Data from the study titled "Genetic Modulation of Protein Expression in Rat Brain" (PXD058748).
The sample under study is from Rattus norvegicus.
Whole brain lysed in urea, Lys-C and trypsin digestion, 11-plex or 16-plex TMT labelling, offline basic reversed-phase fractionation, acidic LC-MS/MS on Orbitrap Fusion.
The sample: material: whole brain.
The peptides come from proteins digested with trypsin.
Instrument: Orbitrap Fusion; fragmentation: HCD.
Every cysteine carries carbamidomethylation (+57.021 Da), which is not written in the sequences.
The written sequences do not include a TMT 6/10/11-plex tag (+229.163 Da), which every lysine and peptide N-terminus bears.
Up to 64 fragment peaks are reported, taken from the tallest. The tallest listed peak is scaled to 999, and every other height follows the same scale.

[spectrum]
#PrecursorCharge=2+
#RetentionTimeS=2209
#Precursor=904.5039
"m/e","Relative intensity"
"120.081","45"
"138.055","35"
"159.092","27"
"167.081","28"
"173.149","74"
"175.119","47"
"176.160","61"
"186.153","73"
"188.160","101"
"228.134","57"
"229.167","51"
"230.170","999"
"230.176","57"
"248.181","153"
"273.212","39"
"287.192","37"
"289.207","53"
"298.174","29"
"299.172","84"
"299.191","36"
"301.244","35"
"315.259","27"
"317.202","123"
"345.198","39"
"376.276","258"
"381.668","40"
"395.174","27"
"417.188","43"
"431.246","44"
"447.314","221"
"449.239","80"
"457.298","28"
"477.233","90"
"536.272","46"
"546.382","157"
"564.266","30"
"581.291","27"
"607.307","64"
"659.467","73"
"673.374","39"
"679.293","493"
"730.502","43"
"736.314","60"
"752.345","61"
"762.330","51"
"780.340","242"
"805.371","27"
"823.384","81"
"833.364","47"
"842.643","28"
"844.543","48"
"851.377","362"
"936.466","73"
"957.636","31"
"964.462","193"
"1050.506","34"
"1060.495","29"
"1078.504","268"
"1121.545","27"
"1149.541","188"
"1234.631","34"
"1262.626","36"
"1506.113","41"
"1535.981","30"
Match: SCSDTALNAIVAK [99%]
Molecular formula: C71[13C]8H136N18[15N]2O25S
Organism: Rattus norvegicus
Observed mass: 1806.993 Da
Residues whose order the peaks leave open: none
Labelled peaks:
228.134	internal LN
230.170	tag ion
289.207	a1
299.172	internal ALN
317.202	b1
376.276	y1
447.314	y2
449.239	a2
477.233	b2
536.272	a3
546.382	y3
564.266	b3
659.467	y4
679.293	b4
730.502	y5
752.345	a5
762.330	b5-H2O
780.340	b5
823.384	a6
833.364	b6-H2O
844.543	y6
851.377	b6
936.466	a7
957.636	y7
964.462	b7
1050.506	a8
1060.495	b8-H2O
1078.504	b8
1121.545	a9
1149.541	b9
1234.631	a10
1262.626	b10